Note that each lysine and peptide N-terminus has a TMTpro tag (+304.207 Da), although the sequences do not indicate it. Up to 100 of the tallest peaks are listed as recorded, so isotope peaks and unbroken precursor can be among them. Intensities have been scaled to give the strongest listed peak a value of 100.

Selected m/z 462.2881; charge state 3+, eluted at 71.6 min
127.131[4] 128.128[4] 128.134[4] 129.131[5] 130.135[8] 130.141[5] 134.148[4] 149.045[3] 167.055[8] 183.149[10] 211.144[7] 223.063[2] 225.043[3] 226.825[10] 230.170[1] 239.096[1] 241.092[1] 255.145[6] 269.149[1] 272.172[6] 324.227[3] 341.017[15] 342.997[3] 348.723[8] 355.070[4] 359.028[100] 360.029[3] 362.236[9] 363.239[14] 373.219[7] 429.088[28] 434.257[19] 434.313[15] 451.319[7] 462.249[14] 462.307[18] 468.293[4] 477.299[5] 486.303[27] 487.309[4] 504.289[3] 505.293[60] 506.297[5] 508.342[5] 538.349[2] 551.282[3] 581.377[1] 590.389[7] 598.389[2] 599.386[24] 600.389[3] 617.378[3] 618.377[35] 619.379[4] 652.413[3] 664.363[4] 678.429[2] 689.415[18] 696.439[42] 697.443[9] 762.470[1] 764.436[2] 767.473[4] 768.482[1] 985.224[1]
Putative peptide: EAIAPLLTPR, probability 0.99
Mods: only the fixed ones; Formula: C57[13C]7H110N14[15N]2O17; Calculated monoisotopic mass: 1383.8410 Da; Precursor error: +1.0 ppm; Backbone bonds with an ion: 8 of 9; Protein match: Phosphatidylglycerol--prolipoprotein diacylglyceryl transferase (lgt, P60967); Location: 236-245; Neutral mass: 1383.842 Da
Labelled peaks: 127.131 is reporter ion | 128.128 is reporter ion | 128.134 is reporter ion | 129.131 is reporter ion | 130.135 is reporter ion | 130.141 is reporter ion | 134.148 is reporter ion | 183.149 is int PL-CO | 211.144 is int PL | 255.145 is y_2-NH3 | 272.172 is y_2 | 324.227 is int PLL | 348.723 is y_6++ | 373.219 is y_3 | 434.257 is b_1 | 468.293 is y_4-H2O | 477.299 is a_2 | 486.303 is y_4 | 487.309 is y_4 M+1 | 505.293 is b_2 | 506.297 is b_2 M+1 | 581.377 is y_5-H2O | 599.386 is y_5 | 600.389 is y_5 M+1 | 618.377 is b_3 | 619.379 is b_3 M+1 | 678.429 is y_6-H2O | 689.415 is b_4 | 696.439 is y_6 | 697.443 is y_6 M+1 | 767.473 is y_7 | 768.482 is y_7 M+1

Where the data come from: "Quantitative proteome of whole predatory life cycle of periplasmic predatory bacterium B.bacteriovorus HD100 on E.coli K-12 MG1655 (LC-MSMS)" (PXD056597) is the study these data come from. Sample source (organism): Bdellovibrio bacteriovorus HD100. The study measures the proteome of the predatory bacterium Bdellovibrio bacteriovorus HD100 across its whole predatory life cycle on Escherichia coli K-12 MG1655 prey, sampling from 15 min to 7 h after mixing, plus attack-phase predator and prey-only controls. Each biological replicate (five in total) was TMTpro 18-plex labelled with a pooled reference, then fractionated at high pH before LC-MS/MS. Sample details: strain: HD100 and K-12 MG1655; material: cell pellet; genotype: wild type; medium: Ca/HEPES buffer. Enzyme: trypsin. Instrument of acquisition: Orbitrap Fusion Lumos.